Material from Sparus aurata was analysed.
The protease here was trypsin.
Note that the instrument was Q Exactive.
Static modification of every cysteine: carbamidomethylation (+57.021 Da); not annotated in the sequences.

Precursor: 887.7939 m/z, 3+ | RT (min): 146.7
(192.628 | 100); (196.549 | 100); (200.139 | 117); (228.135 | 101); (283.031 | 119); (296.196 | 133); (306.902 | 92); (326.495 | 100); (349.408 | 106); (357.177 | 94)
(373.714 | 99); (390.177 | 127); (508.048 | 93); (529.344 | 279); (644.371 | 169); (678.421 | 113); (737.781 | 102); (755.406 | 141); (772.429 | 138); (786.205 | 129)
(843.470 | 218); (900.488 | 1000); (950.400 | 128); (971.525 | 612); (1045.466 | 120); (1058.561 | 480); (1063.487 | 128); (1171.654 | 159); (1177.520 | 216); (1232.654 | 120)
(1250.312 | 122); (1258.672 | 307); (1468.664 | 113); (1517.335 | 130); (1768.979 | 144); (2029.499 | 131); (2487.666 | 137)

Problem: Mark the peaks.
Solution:
- 529.344: y4
- 644.371: y5
- 772.429: y6
- 843.470: y7
- 900.488: y8
- 971.525: y9
- 1058.561: y10
- 1258.672: y12
- 390.177: b5
- 950.400: b11
- 1063.487: b12
- 1177.520: b13
- 755.406: y6-NH3
- 1045.466: b12-H2O
- 200.139: internal IN-CO
- 228.135: internal IN
- 357.177: internal DQL

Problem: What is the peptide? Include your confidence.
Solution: GFGGAMTDAAAINILSLSAGAQDQLLR [0.99]

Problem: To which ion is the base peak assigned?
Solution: m/z: 900.488 | Ion: y8 | Description: the last 8 residues (GAQDQLLR), charge 1+